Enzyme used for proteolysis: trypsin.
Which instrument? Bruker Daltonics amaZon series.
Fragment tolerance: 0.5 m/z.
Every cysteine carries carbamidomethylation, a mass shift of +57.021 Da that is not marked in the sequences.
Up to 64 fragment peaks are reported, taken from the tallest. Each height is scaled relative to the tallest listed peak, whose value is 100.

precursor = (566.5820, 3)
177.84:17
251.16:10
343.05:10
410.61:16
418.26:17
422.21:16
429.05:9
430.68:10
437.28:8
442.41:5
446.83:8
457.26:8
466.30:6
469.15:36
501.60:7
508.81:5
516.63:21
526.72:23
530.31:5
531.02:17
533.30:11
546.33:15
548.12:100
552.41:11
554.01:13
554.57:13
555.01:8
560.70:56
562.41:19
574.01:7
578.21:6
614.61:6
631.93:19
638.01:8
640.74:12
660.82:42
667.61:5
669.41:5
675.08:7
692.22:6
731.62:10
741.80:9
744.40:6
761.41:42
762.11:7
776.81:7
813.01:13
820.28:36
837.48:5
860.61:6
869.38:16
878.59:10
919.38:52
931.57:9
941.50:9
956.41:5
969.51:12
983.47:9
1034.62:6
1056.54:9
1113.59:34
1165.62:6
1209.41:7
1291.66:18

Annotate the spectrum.
y4 at 418.26, y5 +D at 533.30, y7 +DL at 761.41, y8 +V at 860.61, y8^2 at 430.68, y9 +A at 931.57, y9^2 at 466.30, y11 +YD at 1209.41, y12^2 +K at 669.41, y12^3 at 446.83, b8^2 at 469.15, b9^2 +D at 526.72, b10 +L at 1165.62, b11^2 +D at 640.74, y7-17 at 744.40, y9-18^2 at 457.26, b3-18 at 343.05, b7-18 at 820.28, b7-18^2 at 410.61, b8-18 at 919.38, b11-18^2 at 631.93, prec-18^3 at 560.70

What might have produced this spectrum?
EACKYDAVDLDAEAK [very high, 99%]

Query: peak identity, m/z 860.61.
What appears at m/z 860.61 is y8, namely the last 8 residues (VDLDAEAK), charge 1+.